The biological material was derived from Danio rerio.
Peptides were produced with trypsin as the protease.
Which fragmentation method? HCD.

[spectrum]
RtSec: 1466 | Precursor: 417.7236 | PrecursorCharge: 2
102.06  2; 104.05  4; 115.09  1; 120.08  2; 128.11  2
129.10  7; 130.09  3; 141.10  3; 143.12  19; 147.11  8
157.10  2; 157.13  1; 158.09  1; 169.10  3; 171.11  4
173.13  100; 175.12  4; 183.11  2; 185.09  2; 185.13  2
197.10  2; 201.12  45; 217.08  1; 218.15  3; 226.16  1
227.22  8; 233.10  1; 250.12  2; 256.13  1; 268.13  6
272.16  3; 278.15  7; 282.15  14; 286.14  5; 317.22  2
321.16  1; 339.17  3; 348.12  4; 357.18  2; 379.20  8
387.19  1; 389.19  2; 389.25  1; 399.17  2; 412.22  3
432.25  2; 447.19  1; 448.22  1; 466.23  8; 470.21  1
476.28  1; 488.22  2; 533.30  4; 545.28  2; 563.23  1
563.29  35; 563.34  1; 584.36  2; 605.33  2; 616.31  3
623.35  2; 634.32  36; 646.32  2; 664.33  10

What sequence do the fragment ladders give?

Converting the precursor at m/z 417.7236 (2+) to neutral mass gives 833.433 Da.

Starting from water plus a proton (19.018), the y series reads from the C-terminus:
y1 147.11: +128.09 = K
y2 278.15: +131.04 = M
y3 379.20: +101.05 = T
y4 466.23: +87.03 = S
y5 563.29: +97.06 = P
y6 634.32: +71.03 = A
Final y -> MH+: 200.12 = a gap, perhaps L/I + S, or T + V

Reading the b ions from the N-terminus, with a proton (1.007) as the start:
b2 201.12: +200.11 = a gap, perhaps L/I + S, or T + V
b3 272.16: +71.04 = A

From these steps alone: [gap 200.11]APSTMK.

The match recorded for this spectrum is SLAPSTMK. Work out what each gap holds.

The gap of 200.11 is SL, calculated 200.116.
Whole peptide: calculated 833.432 Da, measured 833.433.

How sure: secure
Assigned peaks:
immonium M: 104.05
y1-H2O: 129.10
y1-NH3: 130.09
int AP-CO: 141.10
y1: 147.11
int PS-CO: 157.10
int LA-CO: 157.13
int AP: 169.10
a2: 173.13
b2-H2O: 183.11
int PS: 185.09
int LA: 185.13
b2: 201.12
int TM: 233.10
int APS: 256.13
int PST-H2O: 268.13
b3: 272.16
y2: 278.15
y5^2: 282.15
int PST: 286.14
int APST: 357.18
y3: 379.20
y4-H2O: 448.22
y4: 466.23
y5-H2O: 545.28
y5: 563.29
y6-H2O: 616.31
y6: 634.32